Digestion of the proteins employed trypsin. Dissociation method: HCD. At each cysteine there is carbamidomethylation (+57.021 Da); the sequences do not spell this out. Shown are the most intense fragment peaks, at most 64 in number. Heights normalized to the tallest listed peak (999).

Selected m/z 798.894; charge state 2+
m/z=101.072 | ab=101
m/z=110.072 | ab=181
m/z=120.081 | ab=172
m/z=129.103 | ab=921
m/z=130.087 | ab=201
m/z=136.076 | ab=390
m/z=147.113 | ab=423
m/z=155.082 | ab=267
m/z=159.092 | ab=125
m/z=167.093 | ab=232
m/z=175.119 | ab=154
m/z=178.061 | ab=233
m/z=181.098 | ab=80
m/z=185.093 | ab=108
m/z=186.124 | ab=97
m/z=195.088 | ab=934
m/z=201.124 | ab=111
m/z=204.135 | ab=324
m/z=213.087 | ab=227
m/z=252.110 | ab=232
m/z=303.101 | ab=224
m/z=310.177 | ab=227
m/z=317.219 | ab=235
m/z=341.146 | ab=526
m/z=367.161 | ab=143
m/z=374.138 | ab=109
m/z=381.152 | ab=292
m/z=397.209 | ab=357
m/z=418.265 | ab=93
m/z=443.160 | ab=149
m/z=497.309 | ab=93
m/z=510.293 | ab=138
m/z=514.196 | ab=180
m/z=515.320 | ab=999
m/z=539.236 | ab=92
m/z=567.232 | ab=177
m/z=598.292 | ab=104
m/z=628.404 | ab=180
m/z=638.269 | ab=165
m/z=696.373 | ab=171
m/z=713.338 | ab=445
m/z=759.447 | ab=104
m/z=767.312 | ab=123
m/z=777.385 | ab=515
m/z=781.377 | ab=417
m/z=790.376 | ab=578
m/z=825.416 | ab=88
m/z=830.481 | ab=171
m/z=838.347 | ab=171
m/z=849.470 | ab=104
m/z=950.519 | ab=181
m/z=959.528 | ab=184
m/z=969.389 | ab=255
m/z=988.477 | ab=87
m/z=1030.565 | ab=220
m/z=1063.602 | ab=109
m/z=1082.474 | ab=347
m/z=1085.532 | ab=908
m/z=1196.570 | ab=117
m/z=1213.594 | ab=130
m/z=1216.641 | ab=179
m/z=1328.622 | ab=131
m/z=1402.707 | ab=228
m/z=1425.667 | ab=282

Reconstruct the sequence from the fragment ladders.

The precursor's neutral mass is 1595.773 Da, given m/z 798.894 and charge 2+.

y ions in order from the C-terminus, measured from water plus a proton (19.018):
y1 147.113: +128.095 = K
y2 204.135: +57.022 = G
y3 317.219: +113.084 = L/I
y4 418.265: +101.046 = T
y5 515.320: +97.055 = P
y6 628.404: +113.084 = L/I
y7 759.447: +131.043 = M
y8 830.481: +71.034 = A
y9 959.528: +129.047 = E
y10 1030.565: +71.037 = A
y11 1216.641: +186.076 = W
y? 1402.707: +186.066 = tentatively W, or A + D, or E + G, order unknown
The last y ion falls 194.07 short of MH+, which corresponds to tentatively G + H, order unknown

b ladder as read from the N-terminus, with a proton (1.007) as the base:
b2 195.088: +194.081 = tentatively G + H, order unknown
b3 252.110: +57.022 = G
b4 381.152: +129.042 = E
b5 567.232: +186.080 = W
b6 638.269: +71.037 = A
b7 767.312: +129.043 = E
b8 838.347: +71.035 = A
b9 969.389: +131.042 = M
b10 1082.474: +113.085 = L/I

These steps get as far as (194.081 Da)GEWAEAMLPTLGK, leaving the gaps open. L is written for L/I.

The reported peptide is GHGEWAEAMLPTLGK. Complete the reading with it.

GH accounts for the 194.081 gap (calc. 194.080).
Calculated mass 1595.777 Da; observed 1595.773 Da.

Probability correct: 99%
Interpreted peaks: y5 (515.320); b2 (195.088); y1-18 (129.103); p-17^2 (790.376); y1 (147.113); b10 (1082.474); y2 (204.135); b4 (381.152); b9 (969.389); y3 (317.219); b3 (252.110); a2 (167.093); y13 (1402.707); y10 (1030.565); y1-17 (130.087); y9 (959.528); imm H (110.072); y6 (628.404); y11 (1216.641); b5 (567.232); y8 (830.481); b8 (838.347); b6 (638.269); imm W (159.092); b7 (767.312); y7 (759.447); y2-18 (186.124); y5-18 (497.309); y4 (418.265); a5 (539.236)